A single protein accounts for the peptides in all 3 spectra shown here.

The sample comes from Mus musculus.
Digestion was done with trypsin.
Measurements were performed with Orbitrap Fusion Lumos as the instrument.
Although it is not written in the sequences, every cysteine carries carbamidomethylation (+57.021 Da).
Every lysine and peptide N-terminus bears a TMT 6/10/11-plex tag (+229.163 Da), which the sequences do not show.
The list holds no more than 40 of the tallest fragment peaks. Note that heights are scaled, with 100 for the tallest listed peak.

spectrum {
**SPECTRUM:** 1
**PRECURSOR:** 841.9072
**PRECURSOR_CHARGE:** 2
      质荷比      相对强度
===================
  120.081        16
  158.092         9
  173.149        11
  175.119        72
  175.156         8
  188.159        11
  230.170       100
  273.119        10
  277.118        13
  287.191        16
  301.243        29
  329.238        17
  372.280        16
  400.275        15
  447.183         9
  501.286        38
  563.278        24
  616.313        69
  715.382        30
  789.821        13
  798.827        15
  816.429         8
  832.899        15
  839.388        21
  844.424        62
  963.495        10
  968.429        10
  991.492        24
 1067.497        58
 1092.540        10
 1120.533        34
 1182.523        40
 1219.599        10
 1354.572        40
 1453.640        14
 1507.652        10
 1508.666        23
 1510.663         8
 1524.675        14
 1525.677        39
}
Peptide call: VGDDVEFEVSSDR
Match probability: 99%
Peak labels: y1 at 175.119, y5 at 563.278, y7 at 839.388, y8 at 968.429, y9 at 1067.497, y10 at 1182.523, y12 at 1354.572, b1 at 329.238, b3 at 501.286, b4 at 616.313, b5 at 715.382, b6 at 844.424, b7 at 991.492, b8 at 1120.533, b9 at 1219.599, y1-NH3 at 158.092, y2-NH3 at 273.119, y4-NH3 at 447.183, a1 at 301.243, a6 at 816.429, a7 at 963.495, a8 at 1092.540, p-H2O++ at 832.899, internal-EF at 277.118, imm. F at 120.081, whole tag at 230.170

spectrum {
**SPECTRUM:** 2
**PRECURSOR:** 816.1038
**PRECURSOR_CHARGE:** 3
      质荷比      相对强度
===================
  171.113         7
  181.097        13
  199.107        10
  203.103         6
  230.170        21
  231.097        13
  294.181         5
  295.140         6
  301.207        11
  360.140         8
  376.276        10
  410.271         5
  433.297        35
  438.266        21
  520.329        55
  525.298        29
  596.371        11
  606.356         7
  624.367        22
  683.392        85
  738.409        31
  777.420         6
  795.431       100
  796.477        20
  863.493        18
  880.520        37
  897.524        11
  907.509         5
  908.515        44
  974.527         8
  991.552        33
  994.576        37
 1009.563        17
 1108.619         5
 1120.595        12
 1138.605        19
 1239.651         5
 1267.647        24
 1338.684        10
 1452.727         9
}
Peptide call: AHSVNGITEEANPTIYSGK
Match probability: 99%
Peak labels: y1 at 376.276, y2 at 433.297, y3 at 520.329, y4 at 683.392, y5 at 796.477, y6 at 897.524, y7 at 994.576, y8 at 1108.619, b1 at 301.207, b2 at 438.266, b3 at 525.298, b4 at 624.367, b5 at 738.409, b6 at 795.431, b7 at 908.515, b8 at 1009.563, b9 at 1138.605, b10 at 1267.647, b11 at 1338.684, b12 at 1452.727, b4-H2O at 606.356, b6-H2O at 777.420, b8-H2O at 991.552, b9-H2O at 1120.595, a2 at 410.271, a4 at 596.371, a7 at 880.520, a10 at 1239.651, internal-GI at 171.113, internal-PT-H2O at 181.097, internal-PT at 199.107, internal-TE-CO at 203.103, internal-TE at 231.097, internal-TEE at 360.140, whole tag at 230.170

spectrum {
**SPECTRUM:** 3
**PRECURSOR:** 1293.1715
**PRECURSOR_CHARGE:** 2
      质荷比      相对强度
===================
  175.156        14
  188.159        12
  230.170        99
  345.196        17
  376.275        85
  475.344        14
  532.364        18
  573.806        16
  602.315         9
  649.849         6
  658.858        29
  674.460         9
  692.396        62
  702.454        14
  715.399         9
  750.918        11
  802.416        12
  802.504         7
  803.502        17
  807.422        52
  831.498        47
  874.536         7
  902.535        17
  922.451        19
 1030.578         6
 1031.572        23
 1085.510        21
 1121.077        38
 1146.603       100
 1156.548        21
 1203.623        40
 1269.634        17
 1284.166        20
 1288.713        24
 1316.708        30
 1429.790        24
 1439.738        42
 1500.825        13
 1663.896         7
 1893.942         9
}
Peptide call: DKEAEDGIIAYDDCGVK
Match probability: 99%
Peak labels: y1 at 376.275, y2 at 475.344, y3 at 532.364, y4 at 692.396, y5 at 807.422, y6 at 922.451, y7 at 1085.510, y8 at 1156.548, y9 at 1269.634, y11 at 1439.738, y16++ at 1121.077, b1 at 345.196, b2 at 702.454, b3 at 831.498, b4 at 902.535, b5 at 1031.572, b6 at 1146.603, b7 at 1203.623, b8 at 1316.708, b8++ at 658.858, b9 at 1429.790, b9++ at 715.399, b10 at 1500.825, b10++ at 750.918, b11 at 1663.896, b13 at 1893.942, b8-H2O++ at 649.849, a2 at 674.460, a3 at 803.502, a4 at 874.536, a8 at 1288.713, p-H2O++ at 1284.166, whole tag at 230.170

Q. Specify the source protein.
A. Cold shock domain-containing protein E1 (Csde1, Q91W50).

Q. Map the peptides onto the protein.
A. VGDDVEFEVSSDR (65-77), DKEAEDGIIAYDDCGVK (451-467), AHSVNGITEEANPTIYSGK (582-600).

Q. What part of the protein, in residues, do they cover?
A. Residue count: 49 covered of 798 total (6%).